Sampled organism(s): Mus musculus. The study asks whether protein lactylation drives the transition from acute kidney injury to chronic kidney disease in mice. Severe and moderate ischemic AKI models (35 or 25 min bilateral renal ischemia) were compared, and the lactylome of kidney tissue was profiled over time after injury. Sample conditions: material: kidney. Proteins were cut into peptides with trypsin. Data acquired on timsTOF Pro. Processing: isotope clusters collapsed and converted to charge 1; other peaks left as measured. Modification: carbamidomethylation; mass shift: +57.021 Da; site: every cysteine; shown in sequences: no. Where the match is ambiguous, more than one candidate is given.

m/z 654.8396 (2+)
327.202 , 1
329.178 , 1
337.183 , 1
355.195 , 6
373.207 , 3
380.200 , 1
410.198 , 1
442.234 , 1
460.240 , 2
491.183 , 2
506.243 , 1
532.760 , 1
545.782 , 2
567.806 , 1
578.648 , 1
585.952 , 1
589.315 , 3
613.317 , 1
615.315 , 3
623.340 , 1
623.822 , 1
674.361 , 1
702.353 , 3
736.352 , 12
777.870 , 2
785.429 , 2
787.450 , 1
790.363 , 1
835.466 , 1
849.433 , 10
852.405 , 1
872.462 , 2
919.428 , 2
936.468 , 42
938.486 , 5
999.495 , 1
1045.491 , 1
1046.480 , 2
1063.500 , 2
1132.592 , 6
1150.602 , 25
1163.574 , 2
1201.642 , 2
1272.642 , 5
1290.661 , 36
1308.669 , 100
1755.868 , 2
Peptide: GTK(+86.04)SLM(+15.99)DEVVK
Assignment confidence: strong, 90%
Modified residues: hydroxyisobutyrylation on K3 and oxidation on M6
Elemental formula: C55H97N13O21S
Precursor error: +0.3 ppm
Bond coverage: 6 of 10
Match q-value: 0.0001
Observed mass: 1307.665 Da
Residues whose order the peaks leave open: G1-T2, D7-V9, V10-K11
Peak identities:
327.202 , 1 unassigned
329.178 , 1 unassigned
337.183 , 1 unassigned
355.195 , 6 b3-H2O
373.207 , 3 b3
380.200 , 1 unassigned
410.198 , 1 unassigned
442.234 , 1 b4-H2O
460.240 , 2 b4
491.183 , 2 unassigned
506.243 , 1 unassigned
532.760 , 1 unassigned
545.782 , 2 unassigned
567.806 , 1 unassigned
578.648 , 1 unassigned
585.952 , 1 unassigned
589.315 , 3 y5
613.317 , 1 unassigned
615.315 , 3 unassigned
623.340 , 1 unassigned
623.822 , 1 unassigned
674.361 , 1 unassigned
702.353 , 3 b6-H2O
736.352 , 12 y6
777.870 , 2 unassigned
785.429 , 2 unassigned
787.450 , 1 unassigned
790.363 , 1 unassigned
835.466 , 1 unassigned
849.433 , 10 y7
852.405 , 1 unassigned
872.462 , 2 unassigned
919.428 , 2 y8-NH3
936.468 , 42 y8
938.486 , 5 unassigned
999.495 , 1 b9-CH4SO
1045.491 , 1 b9-H2O
1046.480 , 2 b9-NH3
1063.500 , 2 b9
1132.592 , 6 y9-H2O
1150.602 , 25 y9
1163.574 , 2 unassigned
1201.642 , 2 unassigned
1272.642 , 5 unassigned
1290.661 , 36 unassigned
1308.669 , 100 p
1755.868 , 2 unassigned